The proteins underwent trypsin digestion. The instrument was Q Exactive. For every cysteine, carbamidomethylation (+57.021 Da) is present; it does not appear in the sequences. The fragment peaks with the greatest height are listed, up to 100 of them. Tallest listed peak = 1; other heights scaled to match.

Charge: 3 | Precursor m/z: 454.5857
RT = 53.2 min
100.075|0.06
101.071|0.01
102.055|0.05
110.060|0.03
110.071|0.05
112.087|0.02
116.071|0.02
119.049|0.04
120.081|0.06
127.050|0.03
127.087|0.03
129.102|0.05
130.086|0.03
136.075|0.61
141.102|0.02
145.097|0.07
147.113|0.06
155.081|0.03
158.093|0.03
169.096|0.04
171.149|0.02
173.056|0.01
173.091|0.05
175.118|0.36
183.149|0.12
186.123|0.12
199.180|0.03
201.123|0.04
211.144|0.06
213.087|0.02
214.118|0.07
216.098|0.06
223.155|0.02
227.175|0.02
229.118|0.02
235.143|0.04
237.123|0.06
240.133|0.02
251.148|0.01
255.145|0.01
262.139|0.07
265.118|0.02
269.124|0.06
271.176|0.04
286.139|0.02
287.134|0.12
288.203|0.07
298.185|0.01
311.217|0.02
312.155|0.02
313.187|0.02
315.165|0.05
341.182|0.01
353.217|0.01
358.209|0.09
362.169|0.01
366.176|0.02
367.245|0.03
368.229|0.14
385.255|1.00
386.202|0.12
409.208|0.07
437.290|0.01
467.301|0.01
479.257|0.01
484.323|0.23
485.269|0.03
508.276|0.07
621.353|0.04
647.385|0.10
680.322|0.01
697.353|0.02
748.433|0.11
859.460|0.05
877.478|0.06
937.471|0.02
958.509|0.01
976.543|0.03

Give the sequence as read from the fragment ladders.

From precursor m/z 454.5857 and charge 3+, the neutral mass comes to 1360.735 Da.

The y ladder begins at 19.018 (water plus a proton) and is read from the C-terminus:
y1 175.118: +156.100 = R
y2 288.203: +113.085 = L/I
y3 385.255: +97.052 = P
y4 484.323: +99.068 = V
y5 647.385: +163.062 = Y
y6 748.433: +101.048 = T
y7 877.478: +129.045 = E
y8 976.543: +99.065 = V
From the last y ion to the intact peptide (MH+): 385.20 = a gap, not read here

b series, N-terminal residue first, counted from a proton (1.007):
b2 173.091: +172.084 = a gap that may be A + T (this step gives no order)
b3 287.134: +114.043 = N
b4 386.202: +99.068 = V
b5 485.269: +99.067 = V

From these steps alone: [172.084 Da]NVVETYVPLR. Leu and Ile weigh the same, so both are written L.

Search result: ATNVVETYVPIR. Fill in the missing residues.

172.084: AT, 172.085 by calculation
Calculated mass 1360.735 Da; observed 1360.735 Da.

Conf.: 99%
Ions assigned: 175.118 is y1+ | 288.203 is y2+ | 385.255 is y3+ | 484.323 is y4+ | 647.385 is y5+ | 748.433 is y6+ | 877.478 is y7+ | 976.543 is y8+ | 173.091 is b2+ | 287.134 is b3+ | 386.202 is b4+ | 485.269 is b5+ | 158.093 is y1-NH3+ | 271.176 is y2-NH3+ | 367.245 is y3-H2O+ | 368.229 is y3-NH3+ | 467.301 is y4-NH3+ | 859.460 is y7-H2O+ | 155.081 is b2-H2O+ | 269.124 is b3-H2O+ | 697.353 is b7-H2O+ | 145.097 is a2+ | 358.209 is a4+ | 183.149 is internal-PI-CO | 186.123 is internal-NV-CO | 201.123 is internal-VE-CO | 211.144 is internal-PI | 214.118 is internal-NV | 216.098 is internal-TN | 229.118 is internal-VE | 237.123 is internal-TY-CO | 265.118 is internal-TY | 313.187 is internal-NVV | 315.165 is internal-TNV | 102.055 is imm(E) | 112.087 is imm(R-NH3) | 136.075 is imm(Y)